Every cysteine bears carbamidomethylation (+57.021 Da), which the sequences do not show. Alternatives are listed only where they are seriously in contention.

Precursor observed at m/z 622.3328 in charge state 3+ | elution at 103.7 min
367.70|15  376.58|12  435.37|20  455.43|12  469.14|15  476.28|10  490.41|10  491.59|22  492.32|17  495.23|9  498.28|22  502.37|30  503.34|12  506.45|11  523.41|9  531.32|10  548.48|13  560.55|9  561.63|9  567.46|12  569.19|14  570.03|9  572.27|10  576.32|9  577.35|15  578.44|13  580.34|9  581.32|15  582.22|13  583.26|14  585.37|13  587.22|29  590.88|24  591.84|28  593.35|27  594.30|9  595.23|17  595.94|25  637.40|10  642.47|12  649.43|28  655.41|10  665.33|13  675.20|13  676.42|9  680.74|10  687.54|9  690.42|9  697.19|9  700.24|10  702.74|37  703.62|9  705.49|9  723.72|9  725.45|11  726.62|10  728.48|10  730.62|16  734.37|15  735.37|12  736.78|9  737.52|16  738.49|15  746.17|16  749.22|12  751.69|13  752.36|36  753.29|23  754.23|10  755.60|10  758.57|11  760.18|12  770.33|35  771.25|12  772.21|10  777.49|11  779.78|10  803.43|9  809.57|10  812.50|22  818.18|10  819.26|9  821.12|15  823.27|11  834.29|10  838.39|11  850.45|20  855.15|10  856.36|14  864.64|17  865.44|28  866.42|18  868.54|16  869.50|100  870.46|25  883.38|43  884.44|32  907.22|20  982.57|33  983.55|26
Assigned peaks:
y4: 502.37
y5 +F: 649.43
y6 +Y: 812.50
y7 +G: 869.50
y8 +L: 982.57
y9++ +L: 548.48
y10++ +S: 591.84
y11++ +T: 642.47
y14++ +DEL: 821.12
y15++ +S: 864.64
b4: 469.14
b7 +LTS: 770.33
b8 +L: 883.38
b6-H2O: 665.33
b7-H2O: 752.36
y4 13C: 503.34
b7-H2O 13C: 753.29
b7 13C: 771.25
y7 13C: 870.46
y8 13C: 983.55
Match: HSDELTSLLGYFPNK[Label:13C(6)15N(2)]K[Label:13C(6)15N(2)] (prob. 99%)
PTMs: a heavy SILAC label on K15 and a heavy SILAC label on K16
Mass error: +3.4 ppm
Intensity explained: 33%
Bond coverage: 11 of 15
Protein: DNA repair protein RAD50 (RAD50, Q92878)
Protein positions: 559-574
Neutral mass: 1863.977 Da

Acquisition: Species: Homo sapiens. Conditions of this sample: strain: RPE-1; material: cell lysate; extract: GFP nanotrap immunoprecipitation; silac channels: GFP (light), GFP-SNX3 (medium), GFP-SNX12 (heavy). Peptides were produced with trypsin as the protease. Tandem mass spectra were obtained on LTQ Orbitrap Velos by means of CID fragmentation. Fragment tolerance: 0.5 m/z.